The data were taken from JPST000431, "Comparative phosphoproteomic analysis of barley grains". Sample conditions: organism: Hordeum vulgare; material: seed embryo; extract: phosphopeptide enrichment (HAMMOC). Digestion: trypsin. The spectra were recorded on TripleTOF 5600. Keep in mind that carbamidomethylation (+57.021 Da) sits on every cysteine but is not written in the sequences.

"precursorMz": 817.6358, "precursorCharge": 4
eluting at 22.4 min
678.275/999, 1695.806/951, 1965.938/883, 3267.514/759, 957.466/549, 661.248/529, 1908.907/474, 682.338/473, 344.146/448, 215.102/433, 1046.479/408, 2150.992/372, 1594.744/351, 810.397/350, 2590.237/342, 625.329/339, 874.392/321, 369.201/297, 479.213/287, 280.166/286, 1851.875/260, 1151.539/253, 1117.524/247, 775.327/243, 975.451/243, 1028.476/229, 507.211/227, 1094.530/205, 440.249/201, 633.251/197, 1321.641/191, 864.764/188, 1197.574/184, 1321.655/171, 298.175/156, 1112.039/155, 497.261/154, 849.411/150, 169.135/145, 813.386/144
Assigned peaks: {"369.201": "y3", "497.261": "y4", "625.329": "y5", "682.338": "y6", "810.397": "y7", "957.466": "y8", "1094.530": "y9", "1151.539": "y10", "1321.655": "y12", "1594.744": "y15", "1695.806": "y16", "1851.875": "y18", "1908.907": "y19", "1965.938": "y20", "2150.992": "y22", "1197.574": "y25 2+", "2590.237": "y27", "215.102": "b2", "344.146": "b3", "507.211": "b4", "678.275": "b6", "775.327": "b7", "874.392": "b8", "975.451": "b9", "1046.479": "b10", "1117.524": "b11", "661.248": "b6-NH3", "1028.476": "b10-H2O", "479.213": "a4", "813.386": "precursor-NH3 4+", "3267.514": "precursor", "280.166": "PVT-H2O internal", "298.175": "PVT internal", "440.249": "PVTAA internal"}
Candidates, best first:
#1 VDEYGNPVTAAGQGGGVTGTDGLGHFQGQQHGR (very high, 99%)
Mods: none; Molecular formula: C137H207N45O49; Monoisotopic mass: 3266.5089 Da; Mass error: +1.6 ppm; Explained intensity: 93%; Bond coverage: 23 of 32; Observed mass: 3266.514 Da